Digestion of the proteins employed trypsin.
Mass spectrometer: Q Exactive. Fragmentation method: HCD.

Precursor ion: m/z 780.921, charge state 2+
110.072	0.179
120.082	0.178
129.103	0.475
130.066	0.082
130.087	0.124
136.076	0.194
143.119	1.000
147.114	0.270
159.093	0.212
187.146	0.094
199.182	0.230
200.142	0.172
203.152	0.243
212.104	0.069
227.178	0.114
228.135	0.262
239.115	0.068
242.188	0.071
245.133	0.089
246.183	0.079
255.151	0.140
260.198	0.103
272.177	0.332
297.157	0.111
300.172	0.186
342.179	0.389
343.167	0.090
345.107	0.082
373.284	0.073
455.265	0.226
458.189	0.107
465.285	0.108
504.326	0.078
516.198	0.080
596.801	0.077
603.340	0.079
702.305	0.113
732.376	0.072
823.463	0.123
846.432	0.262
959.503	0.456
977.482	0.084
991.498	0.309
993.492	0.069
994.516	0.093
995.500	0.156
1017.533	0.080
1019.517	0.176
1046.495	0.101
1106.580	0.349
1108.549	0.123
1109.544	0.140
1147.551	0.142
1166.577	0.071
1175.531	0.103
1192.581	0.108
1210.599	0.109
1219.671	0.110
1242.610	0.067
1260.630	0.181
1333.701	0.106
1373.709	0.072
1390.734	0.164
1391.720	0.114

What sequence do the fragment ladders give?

The precursor m/z of 780.921 at charge 2+ translates to a neutral mass of 1559.827 Da.

y ladder as read from the C-terminus, with water plus a proton (19.018) as the base:
y1 147.114: +128.096 = K
y2 246.183: +99.069 = V
y? 603.340: +357.157 = residues left unassigned
y? 732.376: +129.036 = E
y? 846.432: +114.056 = N
y? 959.503: +113.071 = L/I
y? 1106.580: +147.077 = F
y? 1219.671: +113.091 = L/I
y? 1333.701: +114.030 = N
y? 1390.734: +57.033 = G
Difference between MH+ and the last y ion: 170.10 = L/I with the terminal +57.02

Take a proton (1.007) as the start and read the b series from the N-terminus:
b2 228.135: +227.128 = a mass that would fit A + R, or L/I + N, or Q + V
b3 342.179: +114.044 = N
b4 455.265: +113.086 = L/I

Sequence with mass gaps: [Carbamidomethyl]-LGNLFLNE[357.157]VK. I and L are not distinguished.

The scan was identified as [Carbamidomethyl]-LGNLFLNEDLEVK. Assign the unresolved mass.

357.157 Da is DLE, whose residues add up to 357.154.
The whole peptide comes to 1559.820 Da, against 1559.827 measured.

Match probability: 0.85
Interpreted peaks:
F immonium 120.082
y1-H2O 129.103
y1-NH3 130.087
a1 143.119
y1 147.114
a2 200.142
b2 228.135
y2 246.183
b3 342.179
b4 455.265
y5 603.340
y6 732.376
y7 846.432
y8 959.503
y9 1106.580
y10 1219.671
y11 1333.701
y12-NH3 1373.709
y12 1390.734